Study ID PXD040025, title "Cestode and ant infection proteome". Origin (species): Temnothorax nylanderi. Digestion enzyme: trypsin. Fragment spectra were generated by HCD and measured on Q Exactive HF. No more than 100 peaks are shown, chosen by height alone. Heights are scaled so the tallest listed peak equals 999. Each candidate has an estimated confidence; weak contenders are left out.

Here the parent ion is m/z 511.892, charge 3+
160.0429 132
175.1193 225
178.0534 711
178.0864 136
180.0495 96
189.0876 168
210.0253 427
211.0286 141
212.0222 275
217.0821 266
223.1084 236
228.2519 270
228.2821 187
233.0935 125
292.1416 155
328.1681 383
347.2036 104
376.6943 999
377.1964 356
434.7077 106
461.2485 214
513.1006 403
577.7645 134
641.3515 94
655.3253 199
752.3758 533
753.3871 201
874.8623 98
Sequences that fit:
#1 YSETDADPH(cam)NATR | probable
Modified residues: carbamidomethylation on H9
Molecular formula: C62H92N20O26
Calculated monoisotopic mass: 1532.6492 Da
Bonds covered: 6 of 12
Measured neutral mass: 1532.654 Da
Order taken from the database: Y1-E3, T4-D7, A11-T12
Labelled peaks: 175.1193 y1, 189.0876 internal SE-CO, 217.0821 internal SE, 223.1084 a2, 233.0935 b2-H2O, 292.1416 internal PH(cam), 328.1681 y5²⁺, 347.2036 y3, 376.6943 y6²⁺, 377.1964 y6²⁺ 13C, 461.2485 y4, 577.7645 y10²⁺, 655.3253 y5, 752.3758 y6